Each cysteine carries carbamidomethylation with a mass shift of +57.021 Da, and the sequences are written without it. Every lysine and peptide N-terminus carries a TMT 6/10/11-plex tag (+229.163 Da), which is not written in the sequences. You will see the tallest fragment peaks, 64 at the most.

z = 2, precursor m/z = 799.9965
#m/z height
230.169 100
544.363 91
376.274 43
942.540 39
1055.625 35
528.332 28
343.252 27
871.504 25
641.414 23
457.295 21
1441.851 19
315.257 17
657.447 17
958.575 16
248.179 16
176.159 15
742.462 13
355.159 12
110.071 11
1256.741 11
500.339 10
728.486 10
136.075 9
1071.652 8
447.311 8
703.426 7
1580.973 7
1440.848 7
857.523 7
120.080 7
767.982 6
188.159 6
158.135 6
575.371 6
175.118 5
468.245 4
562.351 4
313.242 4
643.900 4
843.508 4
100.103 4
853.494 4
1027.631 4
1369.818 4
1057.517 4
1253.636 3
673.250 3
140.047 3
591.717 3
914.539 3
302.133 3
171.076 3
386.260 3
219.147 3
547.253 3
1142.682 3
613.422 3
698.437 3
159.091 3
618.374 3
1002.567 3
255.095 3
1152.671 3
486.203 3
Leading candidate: LNALTEALPAK
Match confidence: very strong
Not ruled out: none in contention
Mods: only the fixed ones
Cleavages seen: 10 of 10
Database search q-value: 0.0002
Species: Nematostella vectensis
Precursor neutral mass: 1597.978 Da
Order not shown by the fragments: none
Fragment annotation: 230.169 -> intact tag; 302.133 -> int TEA; 315.257 -> a1; 343.252 -> b1; 376.274 -> y1; 447.311 -> y2; 457.295 -> b2; 500.339 -> a3; 528.332 -> b3; 544.363 -> y3; 613.422 -> a4; 641.414 -> b4; 657.447 -> y4; 728.486 -> y5; 742.462 -> b5; 843.508 -> a6; 853.494 -> b6-H2O; 857.523 -> y6; 871.504 -> b6; 942.540 -> b7; 958.575 -> y7; 1027.631 -> a8; 1055.625 -> b8; 1071.652 -> y8; 1142.682 -> y9; 1152.671 -> b9; 1256.741 -> y10

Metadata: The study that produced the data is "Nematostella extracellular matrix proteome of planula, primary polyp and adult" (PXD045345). Origin (species): Nematostella vectensis. The sample: material: decellularized mesoglea (extracellular matrix). Peptides were generated by digestion with trypsin. Instrument used: Q Exactive.